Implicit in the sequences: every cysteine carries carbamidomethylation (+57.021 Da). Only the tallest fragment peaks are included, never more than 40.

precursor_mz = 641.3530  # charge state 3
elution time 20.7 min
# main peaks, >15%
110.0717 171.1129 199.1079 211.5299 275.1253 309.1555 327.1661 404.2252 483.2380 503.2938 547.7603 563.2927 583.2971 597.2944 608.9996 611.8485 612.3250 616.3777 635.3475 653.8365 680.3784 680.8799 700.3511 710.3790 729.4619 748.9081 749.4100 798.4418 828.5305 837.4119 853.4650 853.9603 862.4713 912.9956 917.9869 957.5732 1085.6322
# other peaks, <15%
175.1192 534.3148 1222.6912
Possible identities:
#1 PTQVHHHQEVILVQTR: 0.99
Chemical formula: C84H136N28O24; Mass error: +4.6 ppm; Matched intensity: 91%; Backbone bonds with an ion: 14 of 15; Source protein: Transcriptional repressor protein YY1 (YY1, P25490); Position in protein: 94-109
What each peak is: 175.1192 y1, 404.2252 y3, 503.2938 y4, 616.3777 y5, 729.4619 y6, 828.5305 y7, 957.5732 y8, 1085.6322 y9, 1222.6912 y10, 611.8485 y10++, 680.3784 y11++, 748.9081 y12++, 798.4418 y13++, 862.4713 y14++, 912.9956 y15++, 608.9996 y15+++, 199.1079 b2, 327.1661 b3, 563.2927 b5, 700.3511 b6, 837.4119 b7, 483.2380 b8++, 547.7603 b9++, 597.2944 b10++, 653.8365 b11++, 710.3790 b12++, 534.3148 y9-H2O++, 853.4650 y14-H2O++, 853.9603 y14-NH3++, 309.1555 b3-H2O, 171.1129 a2, 635.3475 parent-H2O+++, 275.1253 internal HH, 110.0717 imm(H), 680.8799 y11++ isotope, 749.4100 y12++ isotope

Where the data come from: The origin of the sample is Homo sapiens. Conditions of this sample: strain: U2OS; material: cells; extract: SUMO-modified peptides enriched; method: Q Exactive HF, fractionated; fraction: fraction 2. The spectra were recorded with HCD fragmentation.